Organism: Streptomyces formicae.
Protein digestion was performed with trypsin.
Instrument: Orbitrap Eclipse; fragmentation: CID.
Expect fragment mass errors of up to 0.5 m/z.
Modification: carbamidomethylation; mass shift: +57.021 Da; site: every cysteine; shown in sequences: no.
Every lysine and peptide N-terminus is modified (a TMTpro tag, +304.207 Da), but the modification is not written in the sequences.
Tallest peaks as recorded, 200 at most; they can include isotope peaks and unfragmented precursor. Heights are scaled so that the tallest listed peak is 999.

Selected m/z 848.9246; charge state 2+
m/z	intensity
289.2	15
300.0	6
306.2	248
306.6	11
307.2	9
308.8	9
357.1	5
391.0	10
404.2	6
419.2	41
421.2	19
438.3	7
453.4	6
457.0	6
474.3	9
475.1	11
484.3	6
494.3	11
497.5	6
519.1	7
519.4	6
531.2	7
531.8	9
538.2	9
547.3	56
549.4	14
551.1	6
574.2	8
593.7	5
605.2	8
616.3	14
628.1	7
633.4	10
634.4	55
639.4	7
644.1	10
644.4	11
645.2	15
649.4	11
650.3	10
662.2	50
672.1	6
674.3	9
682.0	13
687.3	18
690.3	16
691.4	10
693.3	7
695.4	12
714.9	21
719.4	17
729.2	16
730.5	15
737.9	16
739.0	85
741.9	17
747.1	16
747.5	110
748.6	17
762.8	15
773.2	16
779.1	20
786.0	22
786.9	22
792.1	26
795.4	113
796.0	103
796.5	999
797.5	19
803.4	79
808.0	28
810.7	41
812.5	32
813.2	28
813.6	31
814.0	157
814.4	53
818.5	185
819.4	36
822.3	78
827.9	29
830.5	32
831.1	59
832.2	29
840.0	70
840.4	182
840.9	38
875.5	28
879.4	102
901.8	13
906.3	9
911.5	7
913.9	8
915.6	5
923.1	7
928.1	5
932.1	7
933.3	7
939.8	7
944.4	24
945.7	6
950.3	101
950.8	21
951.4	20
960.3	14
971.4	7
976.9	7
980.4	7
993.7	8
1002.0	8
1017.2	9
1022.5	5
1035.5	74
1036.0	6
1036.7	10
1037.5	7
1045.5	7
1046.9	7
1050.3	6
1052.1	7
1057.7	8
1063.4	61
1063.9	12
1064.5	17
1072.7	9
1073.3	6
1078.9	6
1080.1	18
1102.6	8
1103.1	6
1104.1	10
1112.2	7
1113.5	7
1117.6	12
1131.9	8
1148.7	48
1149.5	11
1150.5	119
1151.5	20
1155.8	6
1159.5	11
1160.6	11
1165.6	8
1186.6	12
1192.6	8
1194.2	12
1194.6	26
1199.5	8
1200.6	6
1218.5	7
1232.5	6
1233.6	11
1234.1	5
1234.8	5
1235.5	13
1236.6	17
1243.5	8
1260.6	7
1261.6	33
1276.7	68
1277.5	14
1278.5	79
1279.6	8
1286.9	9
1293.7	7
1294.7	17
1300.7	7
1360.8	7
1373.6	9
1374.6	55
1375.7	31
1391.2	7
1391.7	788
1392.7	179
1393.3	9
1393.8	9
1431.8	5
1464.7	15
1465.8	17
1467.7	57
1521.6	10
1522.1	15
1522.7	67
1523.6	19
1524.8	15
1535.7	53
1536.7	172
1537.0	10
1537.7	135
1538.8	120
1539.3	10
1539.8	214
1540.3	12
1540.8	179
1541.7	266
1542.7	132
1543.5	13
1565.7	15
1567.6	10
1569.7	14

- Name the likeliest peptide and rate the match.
  * NQSLAGCLQDMR - very high, 99%

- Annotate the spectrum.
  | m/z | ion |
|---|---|
| 306.2 | y2 |
| 662.2 | y5 |
| 822.3 | y6 |
| 879.4 | y7 |
| 950.3 | y8 |
| 1063.4 | y9 |
| 1150.5 | y10 |
| 1278.5 | y11 |
| 419.2 | b1 |
| 547.3 | b2 |
| 634.4 | b3 |
| 747.5 | b4 |
| 818.5 | b5 |
| 875.5 | b6 |
| 1035.5 | b7 |
| 1148.7 | b8 |
| 1276.7 | b9 |
| 1391.7 | b10 |
| 1522.7 | b11 |
| 1261.6 | y11-NH3 |
| 1374.6 | b10-NH3 |
| 840.0 | p-H2O(2+) |
| 748.6 | b4+i |
| 819.4 | b5+i |
| 1149.5 | b8+i |
| 1151.5 | y10+i |
| 1277.5 | b9+i |
| 1279.6 | y11+i |
| 1375.7 | b10-NH3+i |
| 1392.7 | b10+i |
| 1523.6 | b11+i |

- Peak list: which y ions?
  y2, y5, y6, y7, y8, y9, y10 and y11.